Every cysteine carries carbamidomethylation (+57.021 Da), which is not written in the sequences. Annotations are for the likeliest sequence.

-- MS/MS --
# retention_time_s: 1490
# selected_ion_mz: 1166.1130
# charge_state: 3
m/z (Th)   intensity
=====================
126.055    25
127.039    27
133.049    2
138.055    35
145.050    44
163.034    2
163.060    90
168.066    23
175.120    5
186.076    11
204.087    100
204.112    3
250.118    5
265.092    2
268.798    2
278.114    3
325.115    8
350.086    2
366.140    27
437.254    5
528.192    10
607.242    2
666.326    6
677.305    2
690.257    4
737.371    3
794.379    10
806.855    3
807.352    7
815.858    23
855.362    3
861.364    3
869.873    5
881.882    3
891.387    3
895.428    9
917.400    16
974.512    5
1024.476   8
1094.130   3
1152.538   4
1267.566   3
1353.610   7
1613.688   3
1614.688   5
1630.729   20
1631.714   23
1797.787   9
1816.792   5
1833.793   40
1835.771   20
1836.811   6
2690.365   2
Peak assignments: y1 175.120 | y3 437.254 | y5 666.326 | y6 737.371 | y7 794.379 | y8 895.428 | y9 1024.476 | y10 1152.538 | y12 1353.610 | y12 2+ 677.305 | b2 278.114 | b5 607.242 | a2 250.118 | oxonium HexNAc fragment 138.055 | oxonium HexNAc-2H2O 168.066 | oxonium HexNAc-H2O 186.076 | oxonium HexNAc 204.087 | oxonium HexHexNAc 366.140 | oxonium Hex2HexNAc 528.192 | Y0 2+ 815.858 | Y1 2+ 917.400 | Y0 1630.729 | Y1 1833.793
Rank 1: N[Glycan:HexNAc2Hex9]YSNQETGANDYVR with an M+1 precursor
How sure: high, 90%
Runners-up: n/a
Modifications: an N-glycan of composition HexNAc2Hex9 on N1; Chemical formula: C137H215N23O82; Theoretical neutral mass: 3494.3361 Da; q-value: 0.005; Source protein: Acid phosphatase (AO090011000300, Q2U0U6); Neutral mass: 3495.317 Da (M+1 peak); Order taken from the database: N1-Y2, S3-N4, N10-D11, Y12-V13

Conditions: Species listed for the study: Lathyrus oleraceus and Aspergillus oryzae RIB40. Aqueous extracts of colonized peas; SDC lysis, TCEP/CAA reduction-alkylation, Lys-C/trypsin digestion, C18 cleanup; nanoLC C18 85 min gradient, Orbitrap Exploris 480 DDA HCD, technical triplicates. Recorded for this sample: material: aqueous extract of colonized pea; time: 7 days; medium: whole yellow pea (solid-state fermentation). The protease here was trypsin. Data were collected on Orbitrap Exploris 480.